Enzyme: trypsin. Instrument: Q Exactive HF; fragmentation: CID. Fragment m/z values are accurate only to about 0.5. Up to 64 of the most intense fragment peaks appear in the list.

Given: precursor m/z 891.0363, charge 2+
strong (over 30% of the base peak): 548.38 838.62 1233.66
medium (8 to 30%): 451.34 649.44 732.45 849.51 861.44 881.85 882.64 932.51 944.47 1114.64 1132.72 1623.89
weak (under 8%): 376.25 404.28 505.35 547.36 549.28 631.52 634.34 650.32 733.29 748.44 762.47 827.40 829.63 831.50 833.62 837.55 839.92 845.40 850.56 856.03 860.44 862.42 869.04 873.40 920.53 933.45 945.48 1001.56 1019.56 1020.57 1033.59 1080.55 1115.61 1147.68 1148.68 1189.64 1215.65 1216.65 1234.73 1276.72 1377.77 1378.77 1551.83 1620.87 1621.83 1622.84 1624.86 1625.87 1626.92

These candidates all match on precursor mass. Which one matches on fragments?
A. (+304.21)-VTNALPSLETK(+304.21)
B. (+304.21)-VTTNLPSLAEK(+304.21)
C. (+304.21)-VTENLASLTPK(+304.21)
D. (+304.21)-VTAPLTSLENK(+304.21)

The peptide is (+304.21)-VTENLASLTPK(+304.21) (C).

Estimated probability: 0.99
Peak annotations: 376.25 is a1+, 404.28 is b1+, 451.34 is y1+, 505.35 is b2+, 548.38 is y2+, 549.28 is y2+ iso1, 631.52 is y3-H2O+, 634.34 is b3+, 649.44 is y3+, 650.32 is y3+ iso1, 748.44 is b4+, 762.47 is y4+, 831.50 is y5-H2O+, 849.51 is y5+, 850.56 is y5+ iso1, 861.44 is b5+, 862.42 is b5+ iso1, 881.85 is p-H2O++, 920.53 is y6+, 932.51 is b6+, 933.45 is b6+ iso1, 1001.56 is b7-H2O+, 1019.56 is b7+, 1020.57 is b7+ iso1, 1033.59 is y7+, 1114.64 is b8-H2O+, 1132.72 is b8+, 1147.68 is y8+, 1148.68 is y8+ iso1, 1215.65 is b9-H2O+, 1233.66 is b9+, 1234.73 is b9+ iso1, 1276.72 is y9+, 1377.77 is y10+, 1378.77 is y10+ iso1